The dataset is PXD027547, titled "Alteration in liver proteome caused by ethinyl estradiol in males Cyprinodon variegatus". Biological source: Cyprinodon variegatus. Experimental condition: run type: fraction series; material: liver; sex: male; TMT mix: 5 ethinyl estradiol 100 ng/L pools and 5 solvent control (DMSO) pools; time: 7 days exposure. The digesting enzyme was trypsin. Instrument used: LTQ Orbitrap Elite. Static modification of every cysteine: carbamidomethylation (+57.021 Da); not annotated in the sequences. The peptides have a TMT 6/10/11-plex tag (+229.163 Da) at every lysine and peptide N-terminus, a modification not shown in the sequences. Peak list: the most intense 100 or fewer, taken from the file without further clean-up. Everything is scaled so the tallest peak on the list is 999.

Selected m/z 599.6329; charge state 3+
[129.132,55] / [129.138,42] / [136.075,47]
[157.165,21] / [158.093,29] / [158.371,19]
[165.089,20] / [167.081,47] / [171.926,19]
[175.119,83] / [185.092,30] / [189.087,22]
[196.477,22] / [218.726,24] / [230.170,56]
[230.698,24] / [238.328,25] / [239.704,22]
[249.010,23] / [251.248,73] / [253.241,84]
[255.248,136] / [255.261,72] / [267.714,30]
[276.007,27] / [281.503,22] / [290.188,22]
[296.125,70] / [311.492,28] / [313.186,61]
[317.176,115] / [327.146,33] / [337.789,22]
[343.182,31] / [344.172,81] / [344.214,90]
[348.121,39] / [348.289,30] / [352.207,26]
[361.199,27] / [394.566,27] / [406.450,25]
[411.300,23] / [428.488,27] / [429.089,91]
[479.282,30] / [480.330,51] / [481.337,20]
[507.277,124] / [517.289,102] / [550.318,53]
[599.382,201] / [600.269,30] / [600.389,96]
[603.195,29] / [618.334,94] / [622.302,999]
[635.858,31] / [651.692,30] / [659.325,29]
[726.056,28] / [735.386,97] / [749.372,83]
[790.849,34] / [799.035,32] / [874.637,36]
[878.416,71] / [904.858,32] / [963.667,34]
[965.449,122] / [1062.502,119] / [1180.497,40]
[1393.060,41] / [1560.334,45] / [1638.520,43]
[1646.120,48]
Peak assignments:
175.119  y(1) +R
361.199  y(2) +W
517.289  y(4) +GV
618.334  y(5) +T
749.372  y(6) +M
878.416  y(7) +E
965.449  y(8) +S
1062.502  y(9) +P
344.214  b(1) +N
507.277  b(2) +Y
622.302  b(3) +D
735.386  b(4) +I
158.093  y(1)-17
344.172  y(2)-17
479.282  a(2)
167.081  int. PS-18
185.092  int. PS
348.121  int. SEM
136.075  immonium Y
230.170  cleaved tag
129.132  reporter
129.138  reporter
Possible peptides:
- NYDIPSEMTGVWR	almost certain, 99%
Modifications: only the fixed ones
Chemical formula: C77[13C]4H122N19[15N]O24S
Monoisotopic mass: 1795.8766 Da
Matched intensity: 52%